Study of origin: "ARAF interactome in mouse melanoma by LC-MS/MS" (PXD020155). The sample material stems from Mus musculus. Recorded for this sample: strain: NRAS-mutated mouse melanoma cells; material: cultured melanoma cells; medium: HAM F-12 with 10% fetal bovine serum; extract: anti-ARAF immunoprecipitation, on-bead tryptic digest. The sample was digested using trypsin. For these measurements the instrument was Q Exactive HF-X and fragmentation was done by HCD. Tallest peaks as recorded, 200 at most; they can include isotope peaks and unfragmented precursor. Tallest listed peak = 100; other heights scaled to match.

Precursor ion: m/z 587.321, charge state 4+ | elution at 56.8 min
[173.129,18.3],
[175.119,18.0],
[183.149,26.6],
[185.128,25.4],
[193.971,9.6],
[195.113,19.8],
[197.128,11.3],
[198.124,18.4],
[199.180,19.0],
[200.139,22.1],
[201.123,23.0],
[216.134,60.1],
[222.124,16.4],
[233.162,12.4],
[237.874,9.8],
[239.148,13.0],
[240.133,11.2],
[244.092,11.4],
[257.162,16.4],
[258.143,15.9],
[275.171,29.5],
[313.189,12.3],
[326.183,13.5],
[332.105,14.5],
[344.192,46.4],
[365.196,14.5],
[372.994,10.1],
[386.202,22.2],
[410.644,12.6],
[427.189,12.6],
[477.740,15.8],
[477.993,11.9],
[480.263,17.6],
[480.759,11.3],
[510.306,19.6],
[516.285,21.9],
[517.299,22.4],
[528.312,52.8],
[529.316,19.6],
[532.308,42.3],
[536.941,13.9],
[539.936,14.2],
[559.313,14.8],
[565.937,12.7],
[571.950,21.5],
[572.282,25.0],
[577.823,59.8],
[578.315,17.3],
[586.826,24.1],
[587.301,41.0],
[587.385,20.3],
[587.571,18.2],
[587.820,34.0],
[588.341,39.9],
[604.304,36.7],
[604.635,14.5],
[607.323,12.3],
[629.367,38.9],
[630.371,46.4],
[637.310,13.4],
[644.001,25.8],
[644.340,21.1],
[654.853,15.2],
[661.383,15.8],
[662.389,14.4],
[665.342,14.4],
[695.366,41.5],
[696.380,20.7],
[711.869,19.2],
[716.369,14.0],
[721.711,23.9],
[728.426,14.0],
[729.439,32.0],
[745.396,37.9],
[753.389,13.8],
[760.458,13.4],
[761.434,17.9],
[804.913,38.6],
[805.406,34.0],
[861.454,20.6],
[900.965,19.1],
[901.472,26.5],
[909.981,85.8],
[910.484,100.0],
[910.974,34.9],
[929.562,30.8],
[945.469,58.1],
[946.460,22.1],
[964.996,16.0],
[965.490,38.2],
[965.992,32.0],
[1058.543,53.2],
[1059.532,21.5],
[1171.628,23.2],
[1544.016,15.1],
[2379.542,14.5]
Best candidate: ALSKQPLWNHLLSYYKEQK (0.99)
Mods: none | Molecular formula: C110H168N28O29 | Share of listed intensity explained: 39% | Backbone bonds with an ion: 12 of 18 | From protein: Regulator of nonsense transcripts 1 (Upf1, Q9EPU0) | Residues: 884-902 | Organism: Mus musculus | Precursor neutral mass: 2345.255 Da
Fragment assignments: 185.128 -> b2, 257.162 -> y2-H2O, 258.143 -> y2-NH3, 275.171 -> y2, 313.189 -> b6^2, 326.183 -> internal SKQ-H2O, 344.192 -> internal SKQ, 386.202 -> y3-H2O, 510.306 -> b5-H2O, 528.312 -> b5, 529.316 -> b5 13C, 532.308 -> y4, 536.941 -> y12^3, 654.853 -> y10^2, 695.366 -> y5, 711.869 -> y11^2, 804.913 -> y12^2, 861.454 -> y13^2, 900.965 -> y14-H2O^2, 901.472 -> y14-NH3^2, 909.981 -> y14^2, 910.484 -> y14^2 13C, 945.469 -> y7, 964.996 -> y15-H2O^2, 965.490 -> y15-NH3^2, 965.992 -> y15-NH3^2 13C, 1058.543 -> y8, 1171.628 -> y9